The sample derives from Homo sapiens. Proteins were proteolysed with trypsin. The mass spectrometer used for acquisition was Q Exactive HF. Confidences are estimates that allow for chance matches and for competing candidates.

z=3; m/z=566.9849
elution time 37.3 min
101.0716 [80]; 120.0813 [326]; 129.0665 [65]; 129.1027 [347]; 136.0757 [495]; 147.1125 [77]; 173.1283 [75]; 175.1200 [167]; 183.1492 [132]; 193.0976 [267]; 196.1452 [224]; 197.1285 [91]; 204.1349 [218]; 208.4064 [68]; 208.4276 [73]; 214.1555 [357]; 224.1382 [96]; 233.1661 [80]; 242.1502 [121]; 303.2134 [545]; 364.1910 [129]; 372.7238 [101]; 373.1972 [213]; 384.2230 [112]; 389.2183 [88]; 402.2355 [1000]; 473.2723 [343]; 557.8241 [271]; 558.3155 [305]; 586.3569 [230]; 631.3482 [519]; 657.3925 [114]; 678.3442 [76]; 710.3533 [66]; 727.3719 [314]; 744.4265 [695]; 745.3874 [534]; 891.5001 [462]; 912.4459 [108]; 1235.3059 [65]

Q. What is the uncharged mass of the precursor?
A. By the relation M = (m/z − 1.00728) × 3, M is 1697.933 Da.

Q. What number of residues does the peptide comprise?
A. 17 amino acid residues.

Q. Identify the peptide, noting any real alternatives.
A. KTVQSNSPISALAPTGK (0.99)

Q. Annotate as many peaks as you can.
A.
m/z 101.0716: imm. Q
m/z 129.1027: y1-H2O
m/z 147.1125: y1
m/z 204.1349: y2
m/z 364.1910: b7-H2O++
m/z 373.1972: b7++
m/z 384.2230: y4-H2O
m/z 402.2355: y4
m/z 473.2723: y5
m/z 586.3569: y6
m/z 657.3925: y7
m/z 727.3719: b7-H2O
m/z 744.4265: y8
m/z 745.3874: b7

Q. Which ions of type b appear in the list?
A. b7.